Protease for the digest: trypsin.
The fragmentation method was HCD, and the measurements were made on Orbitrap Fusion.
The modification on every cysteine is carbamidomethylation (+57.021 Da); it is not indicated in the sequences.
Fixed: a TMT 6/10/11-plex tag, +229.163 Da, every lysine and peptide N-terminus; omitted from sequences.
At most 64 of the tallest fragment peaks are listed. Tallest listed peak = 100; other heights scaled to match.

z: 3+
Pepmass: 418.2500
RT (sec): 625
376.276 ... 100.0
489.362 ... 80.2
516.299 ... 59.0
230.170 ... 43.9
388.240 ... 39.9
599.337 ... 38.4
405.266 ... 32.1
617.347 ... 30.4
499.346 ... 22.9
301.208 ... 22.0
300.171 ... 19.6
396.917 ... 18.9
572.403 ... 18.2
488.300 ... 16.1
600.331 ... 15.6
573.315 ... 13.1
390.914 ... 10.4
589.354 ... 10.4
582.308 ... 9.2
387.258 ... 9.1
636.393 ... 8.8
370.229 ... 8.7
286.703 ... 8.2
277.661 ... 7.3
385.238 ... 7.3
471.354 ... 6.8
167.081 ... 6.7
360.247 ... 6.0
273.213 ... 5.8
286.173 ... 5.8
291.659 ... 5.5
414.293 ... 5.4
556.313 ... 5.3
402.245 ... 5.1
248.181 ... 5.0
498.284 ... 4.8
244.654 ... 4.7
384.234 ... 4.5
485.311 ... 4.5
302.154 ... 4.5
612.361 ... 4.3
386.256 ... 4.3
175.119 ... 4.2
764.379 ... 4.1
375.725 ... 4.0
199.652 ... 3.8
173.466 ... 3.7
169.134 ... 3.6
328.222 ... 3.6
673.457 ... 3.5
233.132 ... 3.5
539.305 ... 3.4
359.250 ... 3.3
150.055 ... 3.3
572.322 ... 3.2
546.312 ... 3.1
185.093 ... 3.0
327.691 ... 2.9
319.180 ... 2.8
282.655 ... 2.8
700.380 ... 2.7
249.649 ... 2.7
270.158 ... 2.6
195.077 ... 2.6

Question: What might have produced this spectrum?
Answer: ASQTM[Oxidation]LK
Estimated confidence: near certain, 99%

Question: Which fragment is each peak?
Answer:
230.17 intact tag
273.21 a1
301.21 b1
359.25 y1-NH3
360.25 a2
370.23 b2-H2O
376.28 y1
388.24 b2
396.92 p-CH4SO+++
471.35 y2-H2O
488.30 a3
489.36 y2
498.28 b3-H2O
516.30 b3
589.35 a4
599.34 b4-H2O
617.35 b4
636.39 y3
700.38 b5-CH4SO
764.38 b5